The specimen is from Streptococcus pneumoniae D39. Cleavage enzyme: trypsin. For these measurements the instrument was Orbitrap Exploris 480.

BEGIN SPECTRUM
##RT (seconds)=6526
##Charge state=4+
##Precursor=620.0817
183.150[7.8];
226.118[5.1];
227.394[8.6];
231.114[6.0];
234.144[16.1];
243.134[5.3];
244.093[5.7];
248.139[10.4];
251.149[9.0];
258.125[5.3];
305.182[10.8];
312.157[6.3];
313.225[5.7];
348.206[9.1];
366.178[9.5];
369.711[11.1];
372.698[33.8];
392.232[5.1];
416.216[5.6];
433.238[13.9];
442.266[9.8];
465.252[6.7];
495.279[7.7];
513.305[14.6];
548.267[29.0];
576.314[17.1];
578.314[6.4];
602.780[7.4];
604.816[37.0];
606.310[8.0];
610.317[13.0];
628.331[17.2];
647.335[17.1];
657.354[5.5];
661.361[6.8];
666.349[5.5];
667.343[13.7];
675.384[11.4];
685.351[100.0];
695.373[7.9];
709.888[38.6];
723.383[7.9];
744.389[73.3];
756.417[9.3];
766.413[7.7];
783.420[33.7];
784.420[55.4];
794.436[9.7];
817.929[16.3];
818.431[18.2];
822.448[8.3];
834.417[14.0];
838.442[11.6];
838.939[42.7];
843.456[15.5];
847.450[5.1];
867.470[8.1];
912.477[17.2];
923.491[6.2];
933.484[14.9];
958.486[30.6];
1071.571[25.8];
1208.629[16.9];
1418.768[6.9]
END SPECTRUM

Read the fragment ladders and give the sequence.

From precursor m/z 620.0817 and charge 4+, the neutral mass comes to 2476.298 Da.

y ions read from the C-terminal end; the starting point is water plus a proton (19.018):
y2 234.144: +215.126 = a mass that would fit K + S
y3 305.182: +71.038 = A
y4 433.238: +128.056 = Q
y5 548.267: +115.029 = D
y6 647.335: +99.068 = V
y7 744.389: +97.054 = P
y8 843.456: +99.067 = V
y9 958.486: +115.030 = D
y10 1071.571: +113.085 = L/I
y11 1208.629: +137.058 = H
y13 1418.768: +210.139 = a mass that would fit L/I + P
Interval from the last y ion to the full peptide (MH+): 1058.54 = a gap, not read here

b series, read from the N-terminus, starting from a proton (1.007):
b ion 313.225: +312.218 = perhaps R + R
b ion 442.266: +129.041 = E
b ion 513.305: +71.039 = A
b ion 628.331: +115.026 = D
b ion 685.351: +57.020 = G
b ion 784.420: +99.069 = V
b ion 912.477: +128.057 = Q

Between the cleavages of b 912.477 and y 1418.768, by the precursor mass: 147.07 = F

These singly charged ions give only part of the sequence: <gap 312.218>EADGVQF<gap 210.139>HLDVPVDQA<gap 215.126>. Each L may be isoleucine.

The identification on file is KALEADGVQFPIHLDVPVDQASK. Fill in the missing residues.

The gap of 312.218 is KAL, calculated 312.216.
The gap of 210.139 is PI, calculated 210.137.
The gap of 215.126 is SK, calculated 215.127.
The peptide's calculated mass is 2476.296 Da.

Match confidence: 99%
Peak identities:
* 234.144 = y2
* 243.134 = int(LE)
* 244.093 = int(DQ)
* 251.149 = int(IH)
* 305.182 = y3
* 312.157 = int(DVP)
* 313.225 = b3
* 348.206 = int(PIH)
* 366.178 = int(HLD)
* 372.698 = y7(2+)
* 416.216 = y4-17
* 433.238 = y4
* 442.266 = b4
* 513.305 = b5
* 548.267 = y5
* 576.314 = int(PIHLD)
* 604.816 = y11(2+)
* 610.317 = b6-18
* 628.331 = b6
* 647.335 = y6
* 657.354 = a7
* 661.361 = y12(2+)
* 667.343 = b7-18
* 675.384 = int(PIHLDV)
* 685.351 = b7
* 709.888 = y13(2+)
* 744.389 = y7
* 766.413 = b8-18
* 783.420 = y14(2+)
* 784.420 = b8
* 817.929 = b15(2+)
* 818.431 = b15(2+) 13C
* 838.442 = y15-18(2+)
* 838.939 = y15-17(2+)
* 843.456 = y8
* 847.450 = y15(2+)
* 867.470 = b16(2+)
* 912.477 = b9
* 958.486 = y9
* 1071.571 = y10
* 1208.629 = y11
* 1418.768 = y13